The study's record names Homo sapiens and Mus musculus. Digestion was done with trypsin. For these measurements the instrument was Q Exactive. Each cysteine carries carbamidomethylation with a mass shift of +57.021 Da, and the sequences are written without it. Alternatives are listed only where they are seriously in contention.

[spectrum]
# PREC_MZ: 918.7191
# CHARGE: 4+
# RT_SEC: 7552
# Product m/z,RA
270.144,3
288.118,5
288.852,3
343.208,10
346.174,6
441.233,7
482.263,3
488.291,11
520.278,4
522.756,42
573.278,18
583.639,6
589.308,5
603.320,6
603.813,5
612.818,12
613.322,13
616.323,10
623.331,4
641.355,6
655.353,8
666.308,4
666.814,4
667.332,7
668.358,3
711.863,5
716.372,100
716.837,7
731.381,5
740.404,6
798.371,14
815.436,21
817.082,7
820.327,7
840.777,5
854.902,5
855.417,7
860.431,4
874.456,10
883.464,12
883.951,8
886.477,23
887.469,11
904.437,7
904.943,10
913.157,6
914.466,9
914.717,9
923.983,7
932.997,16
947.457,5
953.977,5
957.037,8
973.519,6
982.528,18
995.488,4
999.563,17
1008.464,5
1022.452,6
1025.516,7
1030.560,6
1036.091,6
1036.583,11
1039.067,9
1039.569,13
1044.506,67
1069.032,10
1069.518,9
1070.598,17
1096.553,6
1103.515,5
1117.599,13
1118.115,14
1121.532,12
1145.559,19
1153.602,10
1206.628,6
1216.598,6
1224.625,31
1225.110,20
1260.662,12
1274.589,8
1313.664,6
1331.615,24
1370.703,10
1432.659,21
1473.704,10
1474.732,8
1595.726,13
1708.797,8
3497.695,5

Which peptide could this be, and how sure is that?
  [Gln->pyro-Glu]-QIGKQEGGPFKAPTIETVVLYTGETPSEQDQGKR - 0.99

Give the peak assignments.
mz,ion
488.29,y4
603.32,y5
731.38,y6
860.43,y7
947.46,y8
1044.51,y9
522.76,y9^2+
1145.56,y10
573.28,y10^2+
1274.59,y11
1331.62,y12
666.31,y12^2+
1432.66,y13
716.84,y13^2+
1595.73,y14
798.37,y14^2+
1708.80,y15
854.90,y15^2+
904.44,y16^2+
953.98,y17^2+
1069.03,y19^2+
1474.73,y27^2+
667.33,b6
1025.52,b10
1153.60,b11
1224.63,b12
612.82,b12^2+
441.23,b13^3+
711.86,b14^2+
883.46,b17^2+
589.31,b17^3+
933.00,b18^2+
982.53,b19^2+
655.35,b19^3+
1039.07,b20^2+
3497.70,b33
343.21,y3-NH3
995.49,y18-H2O^2+
520.28,b5-H2O
1008.46,b10-NH3
1206.63,b12-H2O
603.81,b12-H2O^2+
874.46,b17-H2O^2+
923.98,b18-H2O^2+
973.52,b19-H2O^2+
1030.56,b20-NH3^2+
914.47,parent-NH3^4+
270.14,internal-APT
288.12,internal-TGE
613.32,b12^2+ isotope
666.81,y12^2+ isotope
904.94,y16^2+ isotope
914.72,parent-NH3^4+ isotope
1039.57,b20^2+ isotope

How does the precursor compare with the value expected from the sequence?
Compared with the calculated m/z (918.7192), the error amounts to -0.2 ppm.